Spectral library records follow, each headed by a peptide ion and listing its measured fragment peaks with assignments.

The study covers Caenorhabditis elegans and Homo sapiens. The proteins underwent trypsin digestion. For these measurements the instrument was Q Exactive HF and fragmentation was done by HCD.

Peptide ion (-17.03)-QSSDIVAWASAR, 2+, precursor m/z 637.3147
100.076 | 14
101.072 | 33 (Imm-Q)
102.056 | 36
110.072 | 65
115.087 | 13
120.081 | 100
128.082 | 15
129.066 | 15
129.102 | 83
130.087 | 40
136.076 | 89
143.118 | 21
147.113 | 77
152.070 | 20
155.082 | 20
158.093 | 15 (y1-NH3)
169.134 | 11
171.113 | 21
173.129 | 18
175.119 | 60 (y1)
183.113 | 13
183.149 | 20
185.092 | 21
185.165 | 24
186.088 | 11
187.071 | 15
187.144 | 15
197.129 | 22
199.072 | 16 (b2)
199.108 | 13
199.180 | 36
201.123 | 39
211.144 | 14
213.087 | 34
215.139 | 26
216.098 | 12
217.081 | 13
226.119 | 23
227.175 | 13
229.116 | 16
233.128 | 12
242.150 | 13
244.093 | 19
244.131 | 11
244.166 | 22
246.181 | 12
249.124 | 16
261.124 | 13
261.156 | 25
270.109 | 13
326.171 | 14
333.188 | 11 (y3)
383.119 | 15 (b4-H2O)
401.130 | 57 (b4)
404.226 | 22 (y4)
486.217 | 25 (a5)
514.211 | 22 (b5)
524.251 | 12
571.778 | 11
590.304 | 33 (y5)
661.344 | 61 (y6)
724.327 | 14
760.410 | 40 (y7)
827.408 | 11
Reliability: 0.99

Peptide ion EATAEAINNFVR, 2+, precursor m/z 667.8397
101.071 | 9
102.055 | 16 (a1)
110.071 | 9
120.081 | 18 (Imm-F)
127.087 | 8
129.103 | 7
133.061 | 9
136.076 | 21
140.070 | 9
145.097 | 19
147.113 | 8
155.082 | 17
168.066 | 9
173.092 | 54 (a2)
175.119 | 46 (y1)
183.077 | 21 (b2-H2O)
185.092 | 8
185.165 | 21
186.063 | 6
199.108 | 7
199.180 | 5
200.139 | 24 (int(IN-CO))
201.087 | 46 (b2)
203.103 | 61
212.103 | 18
213.160 | 23
226.117 | 8
228.133 | 8 (int(IN))
231.097 | 100
238.119 | 6
259.139 | 9
266.113 | 21
272.123 | 11 (int(AEA))
274.186 | 8 (y2)
284.124 | 49 (b3-H2O)
302.135 | 64 (b3)
309.155 | 19
327.166 | 10
337.151 | 15
355.161 | 24 (b4-H2O)
357.178 | 5
373.170 | 11 (b4)
376.160 | 6 (int(NNF))
421.256 | 8 (y3)
460.287 | 8
484.202 | 8 (b5-H2O)
535.296 | 11 (y4)
555.240 | 6 (b6-H2O)
649.342 | 51 (y5)
762.426 | 50 (y6)
833.464 | 70 (y7)
834.454 | 24
835.452 | 34
850.437 | 9
896.358 | 6
944.491 | 9 (y8-H2O)
945.469 | 10
962.505 | 52 (y8)
998.519 | 5
1033.543 | 30 (y9)
1069.569 | 5
1106.491 | 12
1123.551 | 5
1134.592 | 14 (y10)
Reliability: 0.99